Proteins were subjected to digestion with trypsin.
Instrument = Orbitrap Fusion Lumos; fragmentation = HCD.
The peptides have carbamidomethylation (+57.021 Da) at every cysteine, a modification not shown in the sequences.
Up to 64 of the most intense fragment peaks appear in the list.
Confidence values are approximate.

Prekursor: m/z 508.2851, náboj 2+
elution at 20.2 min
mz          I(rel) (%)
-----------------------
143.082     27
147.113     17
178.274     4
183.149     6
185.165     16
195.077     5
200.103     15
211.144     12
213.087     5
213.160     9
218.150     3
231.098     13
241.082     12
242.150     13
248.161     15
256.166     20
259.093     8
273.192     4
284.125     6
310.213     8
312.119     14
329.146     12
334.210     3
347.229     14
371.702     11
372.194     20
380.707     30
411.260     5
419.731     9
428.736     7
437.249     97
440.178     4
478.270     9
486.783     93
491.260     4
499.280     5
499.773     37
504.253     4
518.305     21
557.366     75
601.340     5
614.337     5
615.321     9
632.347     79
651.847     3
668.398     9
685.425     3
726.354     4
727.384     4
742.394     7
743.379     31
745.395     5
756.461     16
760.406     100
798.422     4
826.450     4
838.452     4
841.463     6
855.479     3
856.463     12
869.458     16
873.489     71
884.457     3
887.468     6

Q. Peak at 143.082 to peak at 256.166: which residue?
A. That is a gap of 113.084, so it matches leucine or isoleucine (L/I) (residue mass 113.084).

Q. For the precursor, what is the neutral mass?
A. The calculation (m/z − 1.00728) × 2 returns 1014.556 Da.

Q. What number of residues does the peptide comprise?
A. The peptide has 9 residues.

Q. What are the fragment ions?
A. 143.08 = b1, 147.11 = y1, 218.15 = y2, 242.15 = internal-LQ, 256.17 = b2, 371.70 = y7-H2O++, 372.19 = y7-NH3++, 380.71 = y7++, 428.74 = y8-NH3++, 437.25 = y8++, 499.28 = parent-H2O++, 499.77 = parent-NH3++, 518.31 = y5, 614.34 = y6-H2O, 615.32 = y6-NH3, 632.35 = y6, 742.39 = y7-H2O, 743.38 = y7-NH3, 760.41 = y7, 798.42 = b7, 841.46 = a8, 855.48 = y8-H2O, 856.46 = y8-NH3, 869.46 = b8, 873.49 = y8

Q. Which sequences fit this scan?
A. (+43.01)-VLQNGRSAK (highly likely, 85%)